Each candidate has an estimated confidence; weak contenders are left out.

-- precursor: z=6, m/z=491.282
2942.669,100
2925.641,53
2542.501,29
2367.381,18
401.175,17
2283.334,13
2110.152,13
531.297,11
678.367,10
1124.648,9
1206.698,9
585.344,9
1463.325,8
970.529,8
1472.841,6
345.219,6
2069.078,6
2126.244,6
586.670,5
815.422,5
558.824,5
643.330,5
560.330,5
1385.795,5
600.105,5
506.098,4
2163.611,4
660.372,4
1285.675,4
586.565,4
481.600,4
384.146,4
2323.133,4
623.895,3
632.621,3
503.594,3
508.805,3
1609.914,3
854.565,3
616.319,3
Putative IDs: {"REDLERLKKIRAHRGLRHFWGLR": 0.90}
Modified residues: none; Molecular formula: C131H216N48O30; Calculated monoisotopic mass: 2941.6852 Da; Bond coverage: 5 of 22; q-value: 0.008; Protein: Small ribosomal subunit protein uS13 (RPS18, P62269); Taxon: Homo sapiens; Neutral mass: 2941.648 Da; Order taken from the database: R1-D3, L4-R17, G21-R23
Assigned peaks: 345.219 -> y3, 384.146 -> b3-NH3, 401.175 -> b3, 531.297 -> y4, 678.367 -> y5, 815.422 -> y6, 1124.648 -> b18-NH3++, 1206.698 -> b19++, 2283.334 -> y18-NH3, 2542.501 -> y20, 2942.669 -> precursor

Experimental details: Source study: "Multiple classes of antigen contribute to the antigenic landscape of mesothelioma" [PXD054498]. Source species: Homo sapiens. The spectra come from peptides that were not subjected to protease digestion. Spectrometer: Bruker Daltonics timsTOF series.